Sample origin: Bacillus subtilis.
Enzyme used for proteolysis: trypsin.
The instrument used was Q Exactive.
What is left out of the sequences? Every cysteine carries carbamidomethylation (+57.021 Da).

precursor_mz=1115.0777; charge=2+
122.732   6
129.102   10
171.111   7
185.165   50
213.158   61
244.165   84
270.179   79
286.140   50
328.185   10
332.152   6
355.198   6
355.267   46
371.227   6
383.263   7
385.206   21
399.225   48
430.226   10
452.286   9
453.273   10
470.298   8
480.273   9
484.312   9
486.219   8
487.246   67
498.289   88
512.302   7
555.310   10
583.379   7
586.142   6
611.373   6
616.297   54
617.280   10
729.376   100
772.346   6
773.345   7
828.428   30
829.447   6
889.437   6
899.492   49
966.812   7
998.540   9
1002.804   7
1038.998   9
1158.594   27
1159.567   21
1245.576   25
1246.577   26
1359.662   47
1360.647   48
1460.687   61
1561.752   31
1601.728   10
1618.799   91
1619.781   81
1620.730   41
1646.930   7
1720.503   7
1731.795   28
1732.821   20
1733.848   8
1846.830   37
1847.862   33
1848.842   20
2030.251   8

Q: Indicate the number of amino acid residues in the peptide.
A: The peptide is 22 residues long.

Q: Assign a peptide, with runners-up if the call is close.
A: VIGIDLGTTNSCVAVLEGGEPK
Assignment confidence: confident, 99%

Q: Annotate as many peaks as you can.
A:
| m/z | ion |
|---|---|
| 244.165 | y2 +PK |
| 430.226 | y4 +GE |
| 487.246 | y5 +G |
| 616.297 | y6 +E |
| 729.376 | y7 +L |
| 828.428 | y8 +V |
| 899.492 | y9 +A |
| 998.540 | y10 +V |
| 1158.594 | y11 +C |
| 1359.662 | y13 +NS |
| 1460.687 | y14 +T |
| 1561.752 | y15 +T |
| 1618.799 | y16 +G |
| 213.158 | b2 +VI |
| 270.179 | b3 +G |
| 383.263 | b4 +I |
| 498.289 | b5 +D |
| 611.373 | b6 +L |
| 129.102 | y1-H2O |
| 355.198 | y3-H2O |
| 1601.728 | y16-NH3 |
| 480.273 | b5-H2O |
| 185.165 | a2 |
| 355.267 | a4 |
| 470.298 | a5 |
| 583.379 | a6 |
| 171.111 | internal IG |
| 286.140 | internal GID |
| 399.225 | internal IGID |

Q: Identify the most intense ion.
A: The ion observed at m/z 729.376 is y7. It represents the last 7 residues (LEGGEPK), charge 1+.